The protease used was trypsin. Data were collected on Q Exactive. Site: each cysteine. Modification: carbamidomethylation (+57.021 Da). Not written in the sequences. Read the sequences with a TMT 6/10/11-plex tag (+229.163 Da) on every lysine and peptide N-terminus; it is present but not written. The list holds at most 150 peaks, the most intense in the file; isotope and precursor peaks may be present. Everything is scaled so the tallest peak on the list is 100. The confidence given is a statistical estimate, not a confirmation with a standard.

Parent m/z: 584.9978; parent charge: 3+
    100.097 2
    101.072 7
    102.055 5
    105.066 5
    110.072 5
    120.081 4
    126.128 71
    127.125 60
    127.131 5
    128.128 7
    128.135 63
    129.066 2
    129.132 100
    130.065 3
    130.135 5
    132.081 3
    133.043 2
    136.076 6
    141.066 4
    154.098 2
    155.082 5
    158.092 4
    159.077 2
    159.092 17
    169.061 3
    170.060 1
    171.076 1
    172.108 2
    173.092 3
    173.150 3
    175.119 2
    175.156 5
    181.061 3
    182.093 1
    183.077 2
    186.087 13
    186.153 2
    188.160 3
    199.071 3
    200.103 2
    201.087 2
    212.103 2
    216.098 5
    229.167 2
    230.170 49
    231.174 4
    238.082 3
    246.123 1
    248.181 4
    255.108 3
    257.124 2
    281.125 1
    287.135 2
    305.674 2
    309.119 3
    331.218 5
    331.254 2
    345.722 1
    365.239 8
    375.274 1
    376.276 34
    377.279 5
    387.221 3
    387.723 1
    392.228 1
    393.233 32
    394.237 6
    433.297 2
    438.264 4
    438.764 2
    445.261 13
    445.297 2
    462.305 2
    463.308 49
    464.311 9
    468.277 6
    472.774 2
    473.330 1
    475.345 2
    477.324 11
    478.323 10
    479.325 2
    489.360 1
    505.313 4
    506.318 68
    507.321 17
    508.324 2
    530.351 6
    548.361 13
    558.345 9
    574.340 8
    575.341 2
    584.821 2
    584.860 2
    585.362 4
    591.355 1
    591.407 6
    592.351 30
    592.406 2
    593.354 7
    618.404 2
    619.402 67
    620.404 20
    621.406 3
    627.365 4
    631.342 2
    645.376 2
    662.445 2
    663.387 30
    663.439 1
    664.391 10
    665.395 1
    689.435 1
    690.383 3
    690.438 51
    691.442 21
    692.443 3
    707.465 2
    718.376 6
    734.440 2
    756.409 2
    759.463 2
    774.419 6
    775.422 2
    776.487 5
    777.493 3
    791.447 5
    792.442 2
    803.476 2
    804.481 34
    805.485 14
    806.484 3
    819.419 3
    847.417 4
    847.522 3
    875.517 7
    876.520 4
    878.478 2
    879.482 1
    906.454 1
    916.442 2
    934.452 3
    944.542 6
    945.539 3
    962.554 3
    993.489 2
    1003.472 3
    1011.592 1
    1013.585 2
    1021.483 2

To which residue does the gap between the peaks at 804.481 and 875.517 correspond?
The difference is 71.036, which corresponds to alanine (A), residue mass 71.037.

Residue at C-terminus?
K, lysine.

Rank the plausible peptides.
YLIANASQAESK, secure, 99%

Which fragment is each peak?
129.132 reporter, 126.128 reporter, 506.318 b2, 619.402 b3, 128.135 reporter, 127.125 reporter, 690.438 b4, 463.308 y2, 230.170 cleaved tag, 376.276 y1, 804.481 b5, 393.233 b1, 663.387 y4, 592.351 y3, 691.442 b4 isotope, 620.404 b3 isotope, 507.321 b2 isotope, 805.485 b5 isotope, 186.087 internal AN, 664.391 y4 isotope, 464.311 y2 isotope, 365.239 a1, 574.340 y3-H2O, 101.072 immonium Q, 875.517 b6, 593.354 y3 isotope, 128.128 reporter, 591.407 a3, 774.419 y5-NH3, 136.076 immonium Y, 944.542 b7-H2O, 394.237 b1 isotope, 776.487 a5, 127.131 reporter, 130.135 reporter, 102.055 immonium E, 216.098 internal SQ, 377.279 y1 isotope, 791.447 y5, 876.520 b6 isotope, 231.174 cleaved tag isotope, 141.066 internal AS-H2O, 158.092 internal AN-CO, 692.443 b4 2nd isotope, 777.493 a5 isotope, 806.484 b5 2nd isotope, 621.406 b3 2nd isotope, 173.092 internal AE-CO, 387.221 y5-H2O++, 962.554 b7, 945.539 b7-H2O isotope, 847.522 a6, 287.135 internal ASQ, 183.077 internal AE-H2O, 662.445 a4, 575.341 y3-H2O isotope, 201.087 internal AE, 159.077 internal AS, 878.478 y6, 592.406 a3 isotope, 200.103 internal QA, 508.324 b2 2nd isotope, 775.422 y5-NH3 isotope, 445.297 y2-H2O, 257.124 internal ANA, 645.376 y4-H2O, 172.108 internal QA-CO, 879.482 y6 isotope, 665.395 y4 2nd isotope, 387.723 y5-H2O++ isotope
Probable second peptide in the scan: TNLCESSWATK, 3+, precursor 585.64. Ions: 445.261 b2, 477.324 y2, 548.361 y3, 558.345 b3, 718.376 b4, 734.440 y4, 847.417 b5, 934.452 b6, 1021.483 b7